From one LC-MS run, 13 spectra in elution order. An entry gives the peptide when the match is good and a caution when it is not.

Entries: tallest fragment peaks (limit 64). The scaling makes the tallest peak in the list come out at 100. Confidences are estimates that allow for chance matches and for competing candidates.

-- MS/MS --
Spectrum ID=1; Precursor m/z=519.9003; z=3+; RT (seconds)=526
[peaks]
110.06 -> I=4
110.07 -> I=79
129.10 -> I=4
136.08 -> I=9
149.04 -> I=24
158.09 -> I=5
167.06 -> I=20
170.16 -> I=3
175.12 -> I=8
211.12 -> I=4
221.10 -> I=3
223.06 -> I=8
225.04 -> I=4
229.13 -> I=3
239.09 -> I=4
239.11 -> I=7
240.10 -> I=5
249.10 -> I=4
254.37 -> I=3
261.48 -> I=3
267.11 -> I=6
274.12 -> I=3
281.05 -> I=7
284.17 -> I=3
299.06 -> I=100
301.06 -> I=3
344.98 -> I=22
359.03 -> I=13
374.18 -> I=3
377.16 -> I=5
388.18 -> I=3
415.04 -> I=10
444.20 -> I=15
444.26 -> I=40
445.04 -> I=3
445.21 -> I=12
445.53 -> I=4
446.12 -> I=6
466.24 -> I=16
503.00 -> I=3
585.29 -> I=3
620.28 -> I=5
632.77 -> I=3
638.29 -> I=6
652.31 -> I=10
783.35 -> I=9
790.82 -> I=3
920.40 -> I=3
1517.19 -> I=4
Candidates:
1. HEQAATHMADGYAR	high, 90%
Explained peaks: 110.07: imm H, 136.08: imm Y, 158.09: y1-NH3, 175.12: y1, 229.13: y2-NH3, 239.11: a2, 249.10: b2-H2O, 267.11: b2, 377.16: b3-H2O, 388.18: b7 2+, 466.24: y4, 620.28: b6-H2O, 638.29: b6, 652.31: y6, 783.35: y7, 920.40: y8

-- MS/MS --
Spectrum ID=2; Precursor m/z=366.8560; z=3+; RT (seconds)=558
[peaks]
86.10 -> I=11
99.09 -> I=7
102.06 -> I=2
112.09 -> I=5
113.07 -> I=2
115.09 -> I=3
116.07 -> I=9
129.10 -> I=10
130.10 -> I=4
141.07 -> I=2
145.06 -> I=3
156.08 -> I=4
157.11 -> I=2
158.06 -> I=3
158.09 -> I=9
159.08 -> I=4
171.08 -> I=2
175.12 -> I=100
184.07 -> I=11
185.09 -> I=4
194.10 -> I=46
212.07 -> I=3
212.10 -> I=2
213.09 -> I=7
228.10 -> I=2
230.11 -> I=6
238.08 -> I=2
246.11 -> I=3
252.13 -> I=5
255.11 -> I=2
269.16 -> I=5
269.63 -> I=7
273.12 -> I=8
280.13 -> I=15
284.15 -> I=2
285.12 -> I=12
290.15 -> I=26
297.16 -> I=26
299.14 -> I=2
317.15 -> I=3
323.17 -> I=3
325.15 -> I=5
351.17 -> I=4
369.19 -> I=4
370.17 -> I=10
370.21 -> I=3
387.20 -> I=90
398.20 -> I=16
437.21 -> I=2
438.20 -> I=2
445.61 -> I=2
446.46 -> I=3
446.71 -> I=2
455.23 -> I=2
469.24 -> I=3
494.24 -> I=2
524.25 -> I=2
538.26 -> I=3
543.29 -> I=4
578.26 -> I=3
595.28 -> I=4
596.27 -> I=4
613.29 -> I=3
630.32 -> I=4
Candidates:
1. ERTEPVPDR	low, 55%
2. anything else	low, 45%
Explained peaks: 102.06: a1, 112.09: imm R-NH3, 157.11: y1-H2O, 158.09: y1-NH3, 175.12: y1, 185.09: internal PD-CO, 194.10: b3 2+, 213.09: internal PD, 273.12: y2-NH3, 290.15: y2, 369.19: b3-H2O, 370.17: b3-NH3, 387.20: b3, 398.20: y7-H2O 2+, 469.24: y4-NH3, 595.28: b5-H2O, 596.27: b5-NH3, 613.29: b5

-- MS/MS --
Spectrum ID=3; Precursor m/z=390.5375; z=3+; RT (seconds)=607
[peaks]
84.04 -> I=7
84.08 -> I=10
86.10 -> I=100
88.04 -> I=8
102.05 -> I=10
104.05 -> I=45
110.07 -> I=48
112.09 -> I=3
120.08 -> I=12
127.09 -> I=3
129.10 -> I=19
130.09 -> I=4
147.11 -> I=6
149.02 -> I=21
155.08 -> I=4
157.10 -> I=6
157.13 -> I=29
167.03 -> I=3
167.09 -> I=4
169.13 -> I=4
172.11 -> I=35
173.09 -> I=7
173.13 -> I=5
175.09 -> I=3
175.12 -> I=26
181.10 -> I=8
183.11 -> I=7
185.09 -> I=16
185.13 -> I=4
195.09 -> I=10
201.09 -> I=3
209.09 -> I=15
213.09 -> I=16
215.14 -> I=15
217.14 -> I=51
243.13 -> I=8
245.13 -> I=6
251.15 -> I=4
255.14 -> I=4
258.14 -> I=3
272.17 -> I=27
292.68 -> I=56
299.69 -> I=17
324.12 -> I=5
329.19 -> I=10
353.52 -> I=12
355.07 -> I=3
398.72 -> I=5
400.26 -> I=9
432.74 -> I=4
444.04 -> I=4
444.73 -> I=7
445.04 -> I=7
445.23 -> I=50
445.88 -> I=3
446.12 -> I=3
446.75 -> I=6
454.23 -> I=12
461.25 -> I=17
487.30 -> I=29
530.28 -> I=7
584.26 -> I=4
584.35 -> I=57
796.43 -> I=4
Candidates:
1. MIEPDPSKPR	very high, 99%
Explained peaks: 84.04: imm E-H2O, 84.08: imm K-NH3, 86.10: imm L/I, 88.04: imm D, 102.05: imm E, 104.05: imm M, 112.09: imm R-NH3, 157.10: internal PS-CO, 175.12: y1, 185.09: internal PS, 213.09: internal PD, 215.14: internal IE-CO, 217.14: a2, 243.13: internal IE, 245.13: b2, 255.14: y2-NH3, 272.17: y2, 292.68: y5 2+, 398.72: y7 2+, 400.26: y3, 454.23: y8-H2O 2+, 487.30: y4, 584.35: y5, 796.43: y7

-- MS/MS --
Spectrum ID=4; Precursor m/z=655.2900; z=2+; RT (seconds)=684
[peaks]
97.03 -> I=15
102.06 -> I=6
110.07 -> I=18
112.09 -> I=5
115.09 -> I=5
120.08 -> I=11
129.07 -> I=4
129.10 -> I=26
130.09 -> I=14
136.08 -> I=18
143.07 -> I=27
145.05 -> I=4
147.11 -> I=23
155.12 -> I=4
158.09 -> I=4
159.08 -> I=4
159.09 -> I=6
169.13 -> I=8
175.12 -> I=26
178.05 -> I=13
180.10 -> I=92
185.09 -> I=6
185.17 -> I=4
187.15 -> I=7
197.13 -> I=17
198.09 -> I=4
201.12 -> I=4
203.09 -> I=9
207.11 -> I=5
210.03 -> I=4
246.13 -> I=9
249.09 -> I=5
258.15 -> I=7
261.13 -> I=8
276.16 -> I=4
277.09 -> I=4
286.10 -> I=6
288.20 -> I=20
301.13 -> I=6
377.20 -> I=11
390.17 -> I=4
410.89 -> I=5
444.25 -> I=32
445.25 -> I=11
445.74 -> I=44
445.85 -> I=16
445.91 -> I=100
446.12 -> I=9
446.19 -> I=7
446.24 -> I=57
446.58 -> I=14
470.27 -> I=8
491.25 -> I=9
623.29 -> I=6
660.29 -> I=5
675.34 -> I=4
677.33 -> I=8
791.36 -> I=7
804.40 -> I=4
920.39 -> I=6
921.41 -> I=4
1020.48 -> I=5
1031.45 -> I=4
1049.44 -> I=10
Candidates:
1. LM(+15.99)EENWNTEK	high, 90%
Explained peaks: 102.06: imm E, 129.10: y1-H2O, 130.09: y1-NH3, 147.11: y1, 159.09: imm W, 197.13: b2-CH4SO, 258.15: y2-H2O, 261.13: b2, 276.16: y2, 377.20: y3, 390.17: b3, 491.25: y4, 660.29: y5-NH3, 677.33: y5, 791.36: y6, 920.39: y7, 1031.45: y8-H2O, 1049.44: y8

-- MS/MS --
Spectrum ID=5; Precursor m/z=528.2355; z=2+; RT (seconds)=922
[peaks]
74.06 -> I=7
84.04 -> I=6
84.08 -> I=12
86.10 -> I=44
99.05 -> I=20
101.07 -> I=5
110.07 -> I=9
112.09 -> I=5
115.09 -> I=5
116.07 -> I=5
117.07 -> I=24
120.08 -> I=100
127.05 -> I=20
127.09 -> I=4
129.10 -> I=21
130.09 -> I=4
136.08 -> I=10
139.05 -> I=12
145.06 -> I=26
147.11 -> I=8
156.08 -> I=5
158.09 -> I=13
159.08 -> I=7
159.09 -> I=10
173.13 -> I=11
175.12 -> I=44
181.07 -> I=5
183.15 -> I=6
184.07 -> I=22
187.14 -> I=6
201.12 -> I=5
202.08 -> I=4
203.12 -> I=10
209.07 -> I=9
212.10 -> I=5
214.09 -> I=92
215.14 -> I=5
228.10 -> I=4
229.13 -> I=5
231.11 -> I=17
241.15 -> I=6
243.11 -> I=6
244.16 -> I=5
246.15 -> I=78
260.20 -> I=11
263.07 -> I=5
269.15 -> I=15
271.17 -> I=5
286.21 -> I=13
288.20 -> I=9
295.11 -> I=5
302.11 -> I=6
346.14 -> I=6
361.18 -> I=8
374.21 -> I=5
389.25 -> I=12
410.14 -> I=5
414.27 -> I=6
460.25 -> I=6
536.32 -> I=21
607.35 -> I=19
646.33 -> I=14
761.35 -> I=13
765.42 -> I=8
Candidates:
1. FM(+15.99)DWVDAR	very high, 99%
Explained peaks: 112.09: imm R-NH3, 120.08: imm F, 158.09: y1-NH3, 159.09: imm W, 175.12: y1, 229.13: y2-NH3, 231.11: b2-CH4SO, 246.15: y2, 295.11: b2, 346.14: b3-CH4SO, 361.18: y3, 410.14: b3, 460.25: y4, 646.33: y5, 761.35: y6

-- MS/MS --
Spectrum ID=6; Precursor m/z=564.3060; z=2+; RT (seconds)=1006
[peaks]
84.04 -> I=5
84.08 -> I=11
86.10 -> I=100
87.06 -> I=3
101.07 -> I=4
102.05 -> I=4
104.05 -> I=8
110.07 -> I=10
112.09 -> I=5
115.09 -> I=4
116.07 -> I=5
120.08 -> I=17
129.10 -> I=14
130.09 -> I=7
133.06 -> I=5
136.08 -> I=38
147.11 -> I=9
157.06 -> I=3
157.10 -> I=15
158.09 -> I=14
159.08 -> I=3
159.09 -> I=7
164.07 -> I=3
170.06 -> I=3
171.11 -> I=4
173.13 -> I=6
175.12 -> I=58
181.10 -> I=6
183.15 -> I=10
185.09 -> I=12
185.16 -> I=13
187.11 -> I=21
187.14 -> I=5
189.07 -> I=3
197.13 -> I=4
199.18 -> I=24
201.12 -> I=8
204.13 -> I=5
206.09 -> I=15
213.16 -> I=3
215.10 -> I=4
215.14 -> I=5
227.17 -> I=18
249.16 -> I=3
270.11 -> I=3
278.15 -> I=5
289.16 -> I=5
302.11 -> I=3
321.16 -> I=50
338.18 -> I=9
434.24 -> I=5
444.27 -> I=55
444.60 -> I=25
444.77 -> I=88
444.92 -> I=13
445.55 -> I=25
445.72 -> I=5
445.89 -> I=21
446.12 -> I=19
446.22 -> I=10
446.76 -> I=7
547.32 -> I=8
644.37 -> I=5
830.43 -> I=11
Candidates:
1. SPIGELIENR	very high, 98%
Explained peaks: 84.04: imm E-H2O, 86.10: imm L/I, 87.06: imm N, 102.05: imm E, 112.09: imm R-NH3, 157.10: a2, 158.09: y1-NH3, 175.12: y1, 185.09: b2, 289.16: y2, 644.37: y5, 830.43: y7

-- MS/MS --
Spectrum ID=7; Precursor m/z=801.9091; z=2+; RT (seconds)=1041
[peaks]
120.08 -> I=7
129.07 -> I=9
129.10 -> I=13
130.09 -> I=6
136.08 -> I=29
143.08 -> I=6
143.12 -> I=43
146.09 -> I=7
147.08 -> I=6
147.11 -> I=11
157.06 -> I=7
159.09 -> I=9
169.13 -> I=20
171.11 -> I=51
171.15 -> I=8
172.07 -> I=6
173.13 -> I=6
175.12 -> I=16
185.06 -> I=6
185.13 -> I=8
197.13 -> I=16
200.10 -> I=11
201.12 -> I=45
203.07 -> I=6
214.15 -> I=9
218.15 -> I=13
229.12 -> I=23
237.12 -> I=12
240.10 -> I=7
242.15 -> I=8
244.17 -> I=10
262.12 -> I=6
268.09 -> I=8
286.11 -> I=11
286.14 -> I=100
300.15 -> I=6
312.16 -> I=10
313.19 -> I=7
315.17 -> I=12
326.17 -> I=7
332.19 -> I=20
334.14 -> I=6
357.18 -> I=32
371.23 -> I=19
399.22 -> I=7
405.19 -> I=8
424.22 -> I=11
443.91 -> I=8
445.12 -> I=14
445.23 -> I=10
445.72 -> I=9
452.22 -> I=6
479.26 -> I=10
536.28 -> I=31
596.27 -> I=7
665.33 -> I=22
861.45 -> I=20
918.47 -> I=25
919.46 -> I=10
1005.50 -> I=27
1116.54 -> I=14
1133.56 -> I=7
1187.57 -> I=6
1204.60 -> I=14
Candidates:
1. GLDIAQSGPVEGFNAK	very high, 99%
Explained peaks: 120.08: imm F, 129.10: y1-H2O, 130.09: y1-NH3, 143.12: a2, 147.11: y1, 169.13: internal PV-CO, 171.11: b2, 185.13: internal IA, 197.13: internal PV, 200.10: internal AQ, 201.12: y2-NH3, 218.15: y2, 229.12: internal LD, 262.12: internal FN, 286.14: b3, 300.15: internal DIA, 313.19: internal IAQ, 315.17: y3-NH3, 326.17: internal PVE, 332.19: y3, 334.14: internal EGF, 371.23: a4, 399.22: b4, 479.26: y4, 536.28: y5, 665.33: y6, 861.45: y8, 918.47: y9, 1005.50: y10, 1116.54: y11-NH3, 1133.56: y11, 1187.57: y12-NH3, 1204.60: y12

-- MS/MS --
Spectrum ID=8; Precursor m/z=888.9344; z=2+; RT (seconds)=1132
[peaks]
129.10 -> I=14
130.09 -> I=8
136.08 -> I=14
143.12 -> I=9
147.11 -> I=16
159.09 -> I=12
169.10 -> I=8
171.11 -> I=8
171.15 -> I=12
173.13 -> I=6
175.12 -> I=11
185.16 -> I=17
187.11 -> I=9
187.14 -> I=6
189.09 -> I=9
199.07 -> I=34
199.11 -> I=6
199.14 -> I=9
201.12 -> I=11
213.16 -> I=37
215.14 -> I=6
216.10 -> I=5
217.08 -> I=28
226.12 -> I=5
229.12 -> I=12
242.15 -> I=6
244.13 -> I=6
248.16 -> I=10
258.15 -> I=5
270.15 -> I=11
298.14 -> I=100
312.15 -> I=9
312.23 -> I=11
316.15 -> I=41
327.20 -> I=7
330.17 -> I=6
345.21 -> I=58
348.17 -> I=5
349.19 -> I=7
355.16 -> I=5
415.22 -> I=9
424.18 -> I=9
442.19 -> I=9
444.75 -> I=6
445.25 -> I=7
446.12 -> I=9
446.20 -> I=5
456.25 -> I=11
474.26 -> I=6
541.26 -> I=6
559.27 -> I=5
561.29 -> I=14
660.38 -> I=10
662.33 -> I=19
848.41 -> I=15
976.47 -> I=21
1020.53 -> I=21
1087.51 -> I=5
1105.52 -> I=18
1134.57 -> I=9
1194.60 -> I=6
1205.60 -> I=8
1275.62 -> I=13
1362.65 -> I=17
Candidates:
1. DTVVSGIEGAWTSEPTK	very high, 99%
Explained peaks: 129.10: y1-H2O, 130.09: y1-NH3, 143.12: internal GI-CO, 147.11: y1, 159.09: imm W, 169.10: internal VS-H2O, 171.11: internal GI, 171.15: internal VV-CO, 173.13: internal TV-CO, 187.11: internal VS, 189.09: a2, 199.07: b2-H2O, 199.11: internal PT, 199.14: internal VV, 201.12: internal TV, 217.08: b2, 226.12: internal VSG-H2O, 244.13: internal VSG, 248.16: y2, 258.15: internal SGI, 298.14: b3-H2O, 316.15: b3, 327.20: y3-H2O, 345.21: y3, 415.22: b4, 446.20: internal AWTS, 456.25: y4-H2O, 474.26: y4, 541.26: b6-H2O, 559.27: b6, 561.29: y5, 662.33: y6, 848.41: y7, 976.47: y9, 1087.51: y10-H2O, 1105.52: y10, 1275.62: y12, 1362.65: y13

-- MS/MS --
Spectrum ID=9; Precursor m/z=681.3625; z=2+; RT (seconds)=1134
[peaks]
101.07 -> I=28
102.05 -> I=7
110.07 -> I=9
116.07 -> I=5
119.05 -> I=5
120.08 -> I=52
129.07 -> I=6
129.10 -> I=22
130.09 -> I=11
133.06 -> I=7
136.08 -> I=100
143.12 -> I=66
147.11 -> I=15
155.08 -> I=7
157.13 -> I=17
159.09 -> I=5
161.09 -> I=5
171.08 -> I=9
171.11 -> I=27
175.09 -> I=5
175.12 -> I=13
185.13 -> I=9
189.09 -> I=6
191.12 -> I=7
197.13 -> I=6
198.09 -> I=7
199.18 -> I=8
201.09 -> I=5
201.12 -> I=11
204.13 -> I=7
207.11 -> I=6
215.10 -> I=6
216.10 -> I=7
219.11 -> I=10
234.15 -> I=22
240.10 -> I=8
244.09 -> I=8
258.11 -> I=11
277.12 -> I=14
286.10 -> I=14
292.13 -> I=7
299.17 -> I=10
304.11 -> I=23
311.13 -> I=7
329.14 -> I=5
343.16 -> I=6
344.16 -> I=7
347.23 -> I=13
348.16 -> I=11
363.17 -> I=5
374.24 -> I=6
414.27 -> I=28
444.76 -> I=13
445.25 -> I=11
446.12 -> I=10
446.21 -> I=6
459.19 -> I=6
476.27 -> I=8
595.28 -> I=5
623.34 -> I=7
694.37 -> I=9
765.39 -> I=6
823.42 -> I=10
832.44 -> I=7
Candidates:
1. STDLISIEEGIGK	high, 90%
Explained peaks: 102.05: imm E, 129.10: y1-H2O, 130.09: y1-NH3, 147.11: y1, 161.09: a2, 171.08: b2-H2O, 189.09: b2, 204.13: y2, 286.10: b3-H2O, 304.11: b3, 374.24: y4, 832.44: y8

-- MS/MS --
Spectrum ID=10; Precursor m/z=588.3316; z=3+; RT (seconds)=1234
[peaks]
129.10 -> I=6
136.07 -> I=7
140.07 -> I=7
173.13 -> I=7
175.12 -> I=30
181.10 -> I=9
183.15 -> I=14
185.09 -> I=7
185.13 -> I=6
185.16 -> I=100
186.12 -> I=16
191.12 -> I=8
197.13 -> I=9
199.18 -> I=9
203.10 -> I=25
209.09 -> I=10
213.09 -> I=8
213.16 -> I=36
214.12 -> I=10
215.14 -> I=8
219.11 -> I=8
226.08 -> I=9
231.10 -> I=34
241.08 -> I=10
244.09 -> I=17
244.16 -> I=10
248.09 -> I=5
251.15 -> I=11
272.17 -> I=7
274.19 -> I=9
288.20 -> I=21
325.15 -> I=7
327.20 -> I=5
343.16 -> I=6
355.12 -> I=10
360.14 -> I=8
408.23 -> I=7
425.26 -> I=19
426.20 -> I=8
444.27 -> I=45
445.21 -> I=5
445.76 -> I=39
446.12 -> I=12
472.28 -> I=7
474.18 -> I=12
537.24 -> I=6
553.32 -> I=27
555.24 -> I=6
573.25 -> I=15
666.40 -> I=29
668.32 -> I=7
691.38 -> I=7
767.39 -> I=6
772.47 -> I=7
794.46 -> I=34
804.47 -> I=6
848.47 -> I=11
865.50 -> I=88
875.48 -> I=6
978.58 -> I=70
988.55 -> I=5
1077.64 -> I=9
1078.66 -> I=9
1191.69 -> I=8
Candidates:
1. VLTEENVIAQLQHLR	very high, 99%
Explained peaks: 175.12: y1, 185.13: internal IA, 185.16: a2, 186.12: internal NV-CO, 197.13: internal LT-H2O, 203.10: internal TE-CO, 213.09: internal TE-H2O, 213.16: b2, 214.12: internal NV, 215.14: internal LT, 226.08: internal EN-H2O, 231.10: internal TE, 244.09: internal EN, 251.15: internal HL, 288.20: y2, 325.15: internal ENV-H2O, 327.20: internal NVI, 343.16: internal ENV, 360.14: internal TEE, 408.23: y3-NH3, 425.26: y3, 474.18: internal TEEN, 553.32: y4, 666.40: y5, 668.32: b6-H2O, 767.39: b7-H2O, 794.46: y6, 848.47: y7-NH3, 865.50: y7, 978.58: y8, 1077.64: y9, 1191.69: y10

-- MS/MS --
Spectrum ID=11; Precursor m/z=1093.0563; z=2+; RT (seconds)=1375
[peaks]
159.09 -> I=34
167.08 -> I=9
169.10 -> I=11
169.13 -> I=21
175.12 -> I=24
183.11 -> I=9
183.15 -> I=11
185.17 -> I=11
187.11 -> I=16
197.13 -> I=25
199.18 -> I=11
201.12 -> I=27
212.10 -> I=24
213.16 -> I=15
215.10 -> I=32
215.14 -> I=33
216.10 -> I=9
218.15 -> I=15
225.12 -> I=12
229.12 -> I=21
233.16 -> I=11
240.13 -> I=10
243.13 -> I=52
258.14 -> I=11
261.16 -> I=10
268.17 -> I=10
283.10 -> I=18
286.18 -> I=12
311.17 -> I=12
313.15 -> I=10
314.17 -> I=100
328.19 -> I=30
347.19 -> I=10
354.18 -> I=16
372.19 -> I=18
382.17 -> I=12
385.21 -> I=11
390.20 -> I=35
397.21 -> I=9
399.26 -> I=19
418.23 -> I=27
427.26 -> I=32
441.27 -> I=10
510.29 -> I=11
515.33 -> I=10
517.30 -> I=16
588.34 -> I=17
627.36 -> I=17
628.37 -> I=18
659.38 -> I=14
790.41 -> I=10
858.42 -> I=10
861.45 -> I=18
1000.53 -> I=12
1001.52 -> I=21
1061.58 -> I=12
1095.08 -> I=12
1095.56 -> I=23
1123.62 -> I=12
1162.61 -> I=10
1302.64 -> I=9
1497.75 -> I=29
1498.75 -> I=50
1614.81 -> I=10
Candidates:
1. ELFLWPVNADSQGTPQQVR	high, 90%
Explained peaks: 159.09: imm W, 175.12: y1, 215.14: a2, 225.12: b2-H2O, 243.13: b2, 372.19: b3-H2O, 390.20: b3, 627.36: y5, 1000.53: y9

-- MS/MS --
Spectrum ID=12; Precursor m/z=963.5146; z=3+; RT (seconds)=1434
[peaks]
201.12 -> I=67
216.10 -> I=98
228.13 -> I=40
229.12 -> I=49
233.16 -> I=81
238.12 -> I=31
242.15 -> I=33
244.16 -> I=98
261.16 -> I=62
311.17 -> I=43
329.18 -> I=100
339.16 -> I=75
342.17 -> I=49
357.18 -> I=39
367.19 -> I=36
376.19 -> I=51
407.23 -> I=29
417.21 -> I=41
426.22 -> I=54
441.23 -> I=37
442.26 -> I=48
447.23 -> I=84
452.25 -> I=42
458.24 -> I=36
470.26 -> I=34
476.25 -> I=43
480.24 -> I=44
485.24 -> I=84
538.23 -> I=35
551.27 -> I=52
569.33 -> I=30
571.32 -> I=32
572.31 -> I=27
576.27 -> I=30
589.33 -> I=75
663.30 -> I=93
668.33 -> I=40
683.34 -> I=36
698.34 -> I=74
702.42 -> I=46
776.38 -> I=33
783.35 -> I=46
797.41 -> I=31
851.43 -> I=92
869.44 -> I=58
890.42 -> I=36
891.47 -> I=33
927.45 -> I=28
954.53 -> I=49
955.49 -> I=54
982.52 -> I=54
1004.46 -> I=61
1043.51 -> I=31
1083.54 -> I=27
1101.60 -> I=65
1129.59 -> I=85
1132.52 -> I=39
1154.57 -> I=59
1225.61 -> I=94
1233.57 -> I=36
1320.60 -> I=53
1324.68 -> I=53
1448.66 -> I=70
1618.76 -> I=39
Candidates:
1. FISQLIPSATIVGIGASTQNNLSEASNR	high, 90%
Explained peaks: 216.10: internal GAS, 228.13: internal GIG, 233.16: a2, 242.15: internal IGA, 261.16: b2, 311.17: internal ISQ-H2O, 329.18: internal ISQ, 357.18: internal PSAT, 376.19: y3, 442.26: internal ISQL, 447.23: y4, 458.24: b4-H2O, 476.25: b4, 571.32: b5-H2O, 576.27: y5, 589.33: b5, 663.30: y6, 702.42: b6, 776.38: y7, 890.42: y8, 1004.46: y9, 1132.52: y10, 1233.57: y11, 1320.60: y12, 1448.66: y14, 1618.76: y16

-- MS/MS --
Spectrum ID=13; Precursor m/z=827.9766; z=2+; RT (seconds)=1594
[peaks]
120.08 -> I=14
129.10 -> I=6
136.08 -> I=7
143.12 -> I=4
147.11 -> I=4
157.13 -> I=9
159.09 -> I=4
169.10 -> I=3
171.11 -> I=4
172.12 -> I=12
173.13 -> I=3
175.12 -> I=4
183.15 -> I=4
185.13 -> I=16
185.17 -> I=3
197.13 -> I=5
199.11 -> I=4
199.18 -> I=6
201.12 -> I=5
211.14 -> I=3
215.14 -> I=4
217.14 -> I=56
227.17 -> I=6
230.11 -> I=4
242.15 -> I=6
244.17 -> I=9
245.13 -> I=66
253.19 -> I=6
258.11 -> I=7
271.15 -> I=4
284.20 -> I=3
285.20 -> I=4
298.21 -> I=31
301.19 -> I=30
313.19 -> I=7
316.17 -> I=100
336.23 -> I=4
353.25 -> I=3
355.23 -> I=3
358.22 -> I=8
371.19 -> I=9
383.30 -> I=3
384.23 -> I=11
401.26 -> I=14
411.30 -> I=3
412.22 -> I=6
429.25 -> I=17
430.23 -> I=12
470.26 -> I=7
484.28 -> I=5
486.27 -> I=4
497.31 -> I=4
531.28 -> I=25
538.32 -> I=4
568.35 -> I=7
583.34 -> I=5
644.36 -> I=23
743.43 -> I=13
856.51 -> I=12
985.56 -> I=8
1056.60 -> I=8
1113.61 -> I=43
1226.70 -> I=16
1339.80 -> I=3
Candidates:
1. MLALLGAELVLTEGPK	very high, 99%
Explained peaks: 129.10: y1-H2O, 143.12: internal LG-CO, 147.11: y1, 157.13: internal LA-CO, 171.11: internal LG, 185.13: internal LA, 197.13: internal LT-H2O, 199.18: internal LL-CO, 215.14: internal LT, 217.14: a2, 227.17: internal LL, 242.15: internal LGA, 244.17: y2, 245.13: b2, 258.11: internal GAE, 284.20: internal LLG, 298.21: internal LAL, 301.19: y3, 316.17: b3, 355.23: internal ALLG, 371.19: internal LGAE, 401.26: a4, 411.30: internal LALL, 412.22: y4-H2O, 429.25: b4, 430.23: y4, 484.28: y9-H2O 2+, 531.28: y5, 644.36: y6, 743.43: y7, 856.51: y8, 985.56: y9, 1056.60: y10, 1113.61: y11, 1226.70: y12

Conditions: The digestion used trypsin. Measured on Q Exactive (HCD).